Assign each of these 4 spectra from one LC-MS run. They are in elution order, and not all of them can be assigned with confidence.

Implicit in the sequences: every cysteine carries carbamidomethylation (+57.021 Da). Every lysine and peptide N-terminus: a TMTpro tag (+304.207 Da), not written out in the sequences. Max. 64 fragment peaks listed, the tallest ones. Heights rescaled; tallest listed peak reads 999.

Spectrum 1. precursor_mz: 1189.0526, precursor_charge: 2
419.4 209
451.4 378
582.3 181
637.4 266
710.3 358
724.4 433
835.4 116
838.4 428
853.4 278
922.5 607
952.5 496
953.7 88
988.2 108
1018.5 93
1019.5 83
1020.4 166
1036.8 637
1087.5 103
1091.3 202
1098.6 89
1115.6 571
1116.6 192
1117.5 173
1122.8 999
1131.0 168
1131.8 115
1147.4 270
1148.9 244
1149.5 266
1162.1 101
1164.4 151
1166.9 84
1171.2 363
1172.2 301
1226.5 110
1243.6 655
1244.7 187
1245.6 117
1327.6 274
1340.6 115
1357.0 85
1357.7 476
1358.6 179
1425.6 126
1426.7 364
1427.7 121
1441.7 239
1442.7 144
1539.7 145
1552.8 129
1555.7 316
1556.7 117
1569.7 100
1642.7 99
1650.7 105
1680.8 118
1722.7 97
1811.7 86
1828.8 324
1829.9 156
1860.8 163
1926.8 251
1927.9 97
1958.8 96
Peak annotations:
  1243.6 b7
  922.5 y6-H3PO4
  1115.6 b6
  952.5 b5
  1357.7 b8
  724.4 y4
  838.4 b4
  451.4 y1
  1426.7 b9-H3PO4
  710.3 b3
  1828.8 b13-H3PO4
  1555.7 b10-H3PO4
  853.4 y5
  1327.6 y9-H3PO4
  637.4 y3
  1926.8 b13
  1441.7 y10-H3PO4
  1116.6 b6 iso1
  1244.7 b7 iso1
  582.3 b2
  1358.6 b8 iso1
  1020.4 y6
  1860.8 y13-H3PO4
  1829.9 b13-H3PO4 iso1
  1164.4 y8-H3PO4
  1539.7 y10
  1442.7 y10-H3PO4 iso1
  1425.6 y9
  1427.7 b9-H3PO4 iso1
  1556.7 b10-H3PO4 iso1
  835.4 y5-H2O
  1340.6 b8-NH3
  1226.5 b7-NH3
  1650.7 y11-NH3
  1087.5 a6
  1569.7 y11-H3PO4
  1642.7 b11-H3PO4
  1927.9 b13 iso1
  1722.7 b11-H2O
  1958.8 y13
  1098.6 b6-NH3
  953.7 b5 iso1
Leading candidate: NYQQNYQNS[Phospho]ESGEK [strong]

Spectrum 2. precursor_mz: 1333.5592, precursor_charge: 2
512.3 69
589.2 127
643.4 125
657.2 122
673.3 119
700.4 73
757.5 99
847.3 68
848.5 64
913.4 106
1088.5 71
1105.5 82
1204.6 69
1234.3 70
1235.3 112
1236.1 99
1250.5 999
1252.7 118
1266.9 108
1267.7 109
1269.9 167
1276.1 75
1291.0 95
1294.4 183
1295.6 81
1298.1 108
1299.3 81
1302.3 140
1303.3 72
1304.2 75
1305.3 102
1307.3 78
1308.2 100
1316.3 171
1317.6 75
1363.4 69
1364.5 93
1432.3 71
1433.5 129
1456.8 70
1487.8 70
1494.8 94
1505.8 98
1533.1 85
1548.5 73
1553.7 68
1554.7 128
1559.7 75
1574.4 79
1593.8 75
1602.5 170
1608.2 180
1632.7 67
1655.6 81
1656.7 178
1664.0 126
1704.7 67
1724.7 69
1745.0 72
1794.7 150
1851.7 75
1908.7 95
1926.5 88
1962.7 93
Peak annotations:
  589.2 y7
  643.4 b4
  673.3 y13-H2O++
  913.4 b8-H3PO4
  757.5 b6
  1105.5 y11
  1655.6 y15
  700.4 b5
  1088.5 y11-NH3
  1234.3 y12
  512.3 b3-H2O
  1363.4 y13
  1724.7 y16-H3PO4
  847.3 y9
Leading candidate: AGPLGGSS[Phospho]YEEEEEEEGGGGGER [moderate]; alternatively AGPLGGS[Phospho]SYEEEEEEEGGGGGER [very weak]
The doubt is over which residue is modified.

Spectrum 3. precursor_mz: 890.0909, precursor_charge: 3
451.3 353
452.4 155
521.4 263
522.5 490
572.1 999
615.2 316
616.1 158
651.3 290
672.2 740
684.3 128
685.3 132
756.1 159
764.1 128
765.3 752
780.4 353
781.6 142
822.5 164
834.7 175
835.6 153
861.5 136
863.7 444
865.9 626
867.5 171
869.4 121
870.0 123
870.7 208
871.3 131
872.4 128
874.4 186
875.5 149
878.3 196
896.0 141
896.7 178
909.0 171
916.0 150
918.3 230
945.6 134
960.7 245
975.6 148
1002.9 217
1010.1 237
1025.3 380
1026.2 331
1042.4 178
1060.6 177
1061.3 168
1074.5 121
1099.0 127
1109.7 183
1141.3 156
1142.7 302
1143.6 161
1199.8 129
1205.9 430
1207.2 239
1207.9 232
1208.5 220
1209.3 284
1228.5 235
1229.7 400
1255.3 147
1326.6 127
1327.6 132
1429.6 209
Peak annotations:
  572.1 y8++
  765.3 y12++
  672.2 y10++
  522.5 y2
  1229.7 y9
  451.3 y1
  780.4 y4
  615.2 y9++
  1142.7 y8
  651.3 y3
  521.4 b2-H3PO4
  960.7 b15-H3PO4++
  1228.5 b8-H3PO4
  1109.7 b17++
  1042.4 b6-H3PO4
  867.5 b13-H2O++
  822.5 y13++
  1143.6 y8 iso1
  781.6 y4 iso1
  896.0 b14-H3PO4++
  1327.6 b8 iso1
  684.3 y16+++
  1326.6 b8
Leading candidate: FS[Phospho]GWYDADLSPAGHEEAK [very strong]

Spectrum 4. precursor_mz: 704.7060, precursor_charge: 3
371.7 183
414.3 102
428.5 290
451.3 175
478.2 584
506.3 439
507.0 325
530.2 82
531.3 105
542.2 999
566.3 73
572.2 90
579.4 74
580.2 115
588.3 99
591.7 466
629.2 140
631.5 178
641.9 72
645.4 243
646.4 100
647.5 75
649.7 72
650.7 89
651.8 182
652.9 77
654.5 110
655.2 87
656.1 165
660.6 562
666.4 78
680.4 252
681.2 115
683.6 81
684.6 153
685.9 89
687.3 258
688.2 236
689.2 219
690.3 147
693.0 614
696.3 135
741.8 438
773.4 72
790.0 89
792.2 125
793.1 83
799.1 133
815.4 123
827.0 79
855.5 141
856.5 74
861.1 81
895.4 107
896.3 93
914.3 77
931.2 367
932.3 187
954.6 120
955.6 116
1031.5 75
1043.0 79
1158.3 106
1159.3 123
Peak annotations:
  542.2 b9++ or y10-H2O++
  591.7 b10++
  506.3 b8++
  741.8 b13++
  931.2 y8
  645.4 b4
  688.2 y6
  932.3 y8 iso1
  855.5 b6
  629.2 y12++
  792.2 b14++
  954.6 b7
  1158.3 y11
  646.4 b4 iso1
  588.3 b3
  685.9 y13++
  530.2 y4
  914.3 y8-NH3
  856.5 b6 iso1
Leading candidate: AVLGPLVGAVDQGTSS[Phospho]TR [weak]; alternatively AVLGPLVGAVDQGTS[Phospho]STR [very weak]; alternatively AVLGPLVGAVDQGTSST[Phospho]R [very weak]
The doubt is over which residue is modified.

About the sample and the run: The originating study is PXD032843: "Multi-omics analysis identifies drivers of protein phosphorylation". The sample was prepared from Mus musculus. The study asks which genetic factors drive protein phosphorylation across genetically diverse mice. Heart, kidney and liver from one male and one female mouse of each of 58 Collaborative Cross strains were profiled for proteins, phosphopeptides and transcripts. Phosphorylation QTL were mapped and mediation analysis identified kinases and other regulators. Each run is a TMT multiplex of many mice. Protease used: Lys-C. Ions fragmented via CID. MS2 resolution: low (0.5 m/z tolerance).